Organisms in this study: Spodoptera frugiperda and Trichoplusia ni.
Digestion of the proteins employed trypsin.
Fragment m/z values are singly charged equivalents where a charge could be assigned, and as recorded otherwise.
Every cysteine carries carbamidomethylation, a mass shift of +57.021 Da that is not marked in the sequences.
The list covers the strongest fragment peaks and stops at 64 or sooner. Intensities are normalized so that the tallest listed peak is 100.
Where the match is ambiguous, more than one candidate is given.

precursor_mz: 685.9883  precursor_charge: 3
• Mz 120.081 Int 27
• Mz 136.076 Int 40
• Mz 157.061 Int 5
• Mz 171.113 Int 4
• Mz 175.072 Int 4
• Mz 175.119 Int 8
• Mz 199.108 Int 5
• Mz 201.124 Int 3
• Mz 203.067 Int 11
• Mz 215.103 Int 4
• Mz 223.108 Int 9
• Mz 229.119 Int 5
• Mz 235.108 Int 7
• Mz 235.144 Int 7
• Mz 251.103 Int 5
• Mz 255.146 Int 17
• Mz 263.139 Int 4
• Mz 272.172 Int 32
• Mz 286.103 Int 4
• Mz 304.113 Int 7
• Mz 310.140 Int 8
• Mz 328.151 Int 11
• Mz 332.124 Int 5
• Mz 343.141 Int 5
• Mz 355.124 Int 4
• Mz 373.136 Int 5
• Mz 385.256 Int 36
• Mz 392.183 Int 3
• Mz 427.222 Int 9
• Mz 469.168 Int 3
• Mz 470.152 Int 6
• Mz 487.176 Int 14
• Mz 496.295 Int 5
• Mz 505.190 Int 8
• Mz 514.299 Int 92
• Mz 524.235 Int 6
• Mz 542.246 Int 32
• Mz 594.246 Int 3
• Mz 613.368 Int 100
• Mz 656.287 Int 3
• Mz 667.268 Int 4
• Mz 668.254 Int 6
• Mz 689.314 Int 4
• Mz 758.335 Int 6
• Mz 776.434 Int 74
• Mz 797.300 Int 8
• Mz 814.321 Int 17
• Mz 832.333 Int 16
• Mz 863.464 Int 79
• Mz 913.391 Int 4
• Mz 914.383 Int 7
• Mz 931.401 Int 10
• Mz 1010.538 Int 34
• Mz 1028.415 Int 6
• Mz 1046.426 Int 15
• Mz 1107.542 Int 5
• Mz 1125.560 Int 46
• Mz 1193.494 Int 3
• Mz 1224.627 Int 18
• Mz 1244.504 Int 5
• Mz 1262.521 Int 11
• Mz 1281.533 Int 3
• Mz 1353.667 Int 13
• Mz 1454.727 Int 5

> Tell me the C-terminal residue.
It is arginine (R).

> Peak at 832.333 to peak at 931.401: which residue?
The gap comes to 99.068. The residue that fits is valine (V), residue mass 99.068.

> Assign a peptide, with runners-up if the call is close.
SDTSNPTEVDFSYVEIPR
Assignment confidence: very strong

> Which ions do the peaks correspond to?
175.12: y1; 272.17: y2; 385.26: y3; 514.30: y4; 613.37: y5; 776.43: y6; 863.46: y7; 1010.54: y8; 1125.56: y9; 1224.63: y10; 1353.67: y11; 1454.73: y12; 203.07: b2; 304.11: b3; 505.19: b5; 832.33: b8; 931.40: b9; 1046.43: b10; 1193.49: b11; 255.15: y2-NH3; 1107.54: y9-H2O; 286.10: b3-H2O; 373.14: b4-H2O; 487.18: b5-H2O; 814.32: b8-H2O; 913.39: b9-H2O; 914.38: b9-NH3; 1028.42: b10-H2O; 1262.52: b12-H2O; 175.07: a2; 171.11: internal PT-CO; 199.11: internal PT; 201.12: internal EV-CO; 215.10: internal VD; 223.11: internal SY-CO; 229.12: internal EV; 235.11: internal FS; 235.14: internal YV-CO; 251.10: internal SY; 263.14: internal YV; 310.14: internal PTE-H2O; 328.15: internal PTE; 392.18: internal YVE; 427.22: internal PTEV; 542.25: internal PTEVD; 689.31: internal PTEVDF; 120.08: imm F; 136.08: imm Y

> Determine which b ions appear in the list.
b2, b3, b5, b8, b9, b10 and b11.

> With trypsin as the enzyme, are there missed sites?
None.